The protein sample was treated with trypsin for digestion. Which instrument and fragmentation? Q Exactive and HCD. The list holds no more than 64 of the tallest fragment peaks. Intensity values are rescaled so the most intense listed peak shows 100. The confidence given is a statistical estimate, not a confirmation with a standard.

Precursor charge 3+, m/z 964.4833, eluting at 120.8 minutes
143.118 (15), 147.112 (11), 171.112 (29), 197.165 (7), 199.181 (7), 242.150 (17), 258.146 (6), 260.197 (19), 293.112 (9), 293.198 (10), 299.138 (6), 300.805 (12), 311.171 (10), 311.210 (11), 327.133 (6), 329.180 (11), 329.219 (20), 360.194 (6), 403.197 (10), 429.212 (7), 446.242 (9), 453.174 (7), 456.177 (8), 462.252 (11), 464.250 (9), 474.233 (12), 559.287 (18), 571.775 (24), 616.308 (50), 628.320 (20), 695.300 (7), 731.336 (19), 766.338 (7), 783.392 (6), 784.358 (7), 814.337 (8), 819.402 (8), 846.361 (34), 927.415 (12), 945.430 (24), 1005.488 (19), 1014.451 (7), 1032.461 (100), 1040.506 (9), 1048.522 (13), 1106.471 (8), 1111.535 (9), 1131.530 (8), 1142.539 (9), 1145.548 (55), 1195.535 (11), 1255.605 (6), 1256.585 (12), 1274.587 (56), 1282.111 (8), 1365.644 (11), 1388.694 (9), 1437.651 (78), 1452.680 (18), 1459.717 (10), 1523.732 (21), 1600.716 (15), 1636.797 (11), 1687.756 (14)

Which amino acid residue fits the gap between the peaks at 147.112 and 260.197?
That is a gap of 113.085, so it matches leucine or isoleucine (L/I) (residue mass 113.084).

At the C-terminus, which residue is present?
Lysine, symbol K.

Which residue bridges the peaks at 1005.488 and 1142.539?
Observed difference: 137.051. Matching residue: histidine (H). Residue mass: 137.059.

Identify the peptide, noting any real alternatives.
1) KSIPDTYAEHLIASGLM(+15.99)TQEEVSDIK [near certain]

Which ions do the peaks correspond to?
{"y1": 147.112, "y2": 260.197, "y4": 462.252, "y7": 819.402, "y8++": 474.233, "y9": 1048.522, "y10": 1195.535, "y12": 1365.644, "y13": 1452.680, "y14": 1523.732, "y15": 1636.797, "y23++": 1282.111, "b3": 329.219, "b9": 1005.488, "b10": 1142.539, "b10++": 571.775, "b11++": 628.320, "y13-CH4SO": 1388.694, "y14-CH4SO": 1459.717, "b3-H2O": 311.210, "b15-H2O++": 783.392, "internal SGL": 258.146}
Likely interfering peptide: GLASYYEISVDDGPWEK, charge 2, m/z 964.95; its peaks: b2 171.112, b3 242.150, b4 329.180, y4 559.287, y5 616.308, y6 731.336, y7 846.361, y8 945.430, y9 1032.461, y10 1145.548, y11 1274.587, y12 1437.651, y13 1600.716